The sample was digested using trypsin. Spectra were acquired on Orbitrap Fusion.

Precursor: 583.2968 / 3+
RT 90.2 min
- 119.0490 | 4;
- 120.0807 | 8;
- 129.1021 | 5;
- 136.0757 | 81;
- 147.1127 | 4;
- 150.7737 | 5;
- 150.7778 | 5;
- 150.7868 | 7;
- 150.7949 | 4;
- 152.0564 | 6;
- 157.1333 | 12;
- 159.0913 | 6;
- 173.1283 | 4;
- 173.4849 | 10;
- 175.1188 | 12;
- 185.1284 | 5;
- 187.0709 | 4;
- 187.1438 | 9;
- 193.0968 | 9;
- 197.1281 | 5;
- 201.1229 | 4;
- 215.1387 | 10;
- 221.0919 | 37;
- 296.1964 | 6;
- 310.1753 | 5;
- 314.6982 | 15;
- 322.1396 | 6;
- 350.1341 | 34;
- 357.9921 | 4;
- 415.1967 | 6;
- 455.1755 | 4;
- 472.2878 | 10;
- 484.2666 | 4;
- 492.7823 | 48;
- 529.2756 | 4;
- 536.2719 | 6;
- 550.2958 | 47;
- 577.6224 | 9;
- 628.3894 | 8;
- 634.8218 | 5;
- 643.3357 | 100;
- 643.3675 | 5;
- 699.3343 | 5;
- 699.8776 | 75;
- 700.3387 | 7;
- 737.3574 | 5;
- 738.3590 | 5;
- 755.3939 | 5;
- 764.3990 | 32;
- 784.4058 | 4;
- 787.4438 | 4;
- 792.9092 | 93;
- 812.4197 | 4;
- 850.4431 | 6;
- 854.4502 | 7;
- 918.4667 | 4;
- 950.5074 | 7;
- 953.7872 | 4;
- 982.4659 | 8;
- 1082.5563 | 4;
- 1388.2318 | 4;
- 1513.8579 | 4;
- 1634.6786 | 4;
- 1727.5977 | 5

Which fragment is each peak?
y1 +R 175.1188
y4 +PSL 472.2878
y5 +R 628.3894
y5^2 314.6982
y8^2 +LQD 492.7823
y9^2 +D 550.2958
y10^2 +W 643.3357
y11^2 +L 699.8776
y12^2 +E 764.3990
y13^2 +G 792.9092
b2 +YG 221.0919
b3 +E 350.1341
y7-17 854.4502
y8-17^2 484.2666
y9-17 1082.5563
y10-17^2 634.8218
y12-18^2 755.3939
a2 193.0968
a3 322.1396
parent-17^3 577.6224
int(SL-28) 173.1283
int(GE) 187.0709
int(SL) 201.1229
int(LWD) 415.1967
imm(Y) 136.0757
imm(W) 159.0913

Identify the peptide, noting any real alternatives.
YGELWDLQDRPSLR
Confidence: very strong, 99%

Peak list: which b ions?
b2 and b3.

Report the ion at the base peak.
m/z: 643.3357 | Ion: y10^2 | Description: the last 10 residues (WDLQDRPSLR), charge 2+

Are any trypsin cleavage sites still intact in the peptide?
Missed sites: 0.

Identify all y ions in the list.
y1, y4, y5, y8, y9, y10, y11, y12 and y13.